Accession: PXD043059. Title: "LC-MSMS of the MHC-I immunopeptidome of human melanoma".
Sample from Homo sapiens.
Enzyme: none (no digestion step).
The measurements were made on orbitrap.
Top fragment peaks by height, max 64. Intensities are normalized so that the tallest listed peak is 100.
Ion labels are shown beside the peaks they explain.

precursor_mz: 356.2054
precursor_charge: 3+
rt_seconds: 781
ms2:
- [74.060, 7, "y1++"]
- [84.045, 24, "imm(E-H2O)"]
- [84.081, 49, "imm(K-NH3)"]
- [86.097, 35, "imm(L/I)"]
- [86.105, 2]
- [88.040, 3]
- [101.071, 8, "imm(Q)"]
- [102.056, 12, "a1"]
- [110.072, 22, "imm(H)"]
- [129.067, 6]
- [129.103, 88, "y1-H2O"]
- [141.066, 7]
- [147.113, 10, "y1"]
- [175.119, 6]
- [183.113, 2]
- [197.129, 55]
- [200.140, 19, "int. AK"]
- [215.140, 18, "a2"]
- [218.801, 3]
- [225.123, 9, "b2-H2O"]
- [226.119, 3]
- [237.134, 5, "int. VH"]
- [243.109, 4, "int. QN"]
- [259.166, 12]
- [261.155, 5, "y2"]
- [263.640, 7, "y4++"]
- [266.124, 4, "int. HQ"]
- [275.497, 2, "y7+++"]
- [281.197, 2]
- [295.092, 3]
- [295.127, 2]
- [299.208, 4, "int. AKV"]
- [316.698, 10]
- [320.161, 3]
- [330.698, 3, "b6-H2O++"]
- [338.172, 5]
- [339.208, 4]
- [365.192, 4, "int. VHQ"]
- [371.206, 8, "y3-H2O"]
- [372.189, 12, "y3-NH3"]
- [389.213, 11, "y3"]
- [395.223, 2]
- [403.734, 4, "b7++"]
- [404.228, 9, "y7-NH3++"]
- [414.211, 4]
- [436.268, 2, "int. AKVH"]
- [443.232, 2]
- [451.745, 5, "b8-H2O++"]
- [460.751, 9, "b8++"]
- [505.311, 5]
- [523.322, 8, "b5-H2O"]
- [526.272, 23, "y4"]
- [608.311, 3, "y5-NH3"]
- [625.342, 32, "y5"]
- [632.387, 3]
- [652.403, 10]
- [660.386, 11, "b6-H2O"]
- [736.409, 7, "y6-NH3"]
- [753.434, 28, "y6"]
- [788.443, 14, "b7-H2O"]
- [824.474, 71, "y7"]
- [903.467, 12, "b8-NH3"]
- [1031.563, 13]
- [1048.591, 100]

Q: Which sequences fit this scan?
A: ELAKVHQNK
Certainty: near certain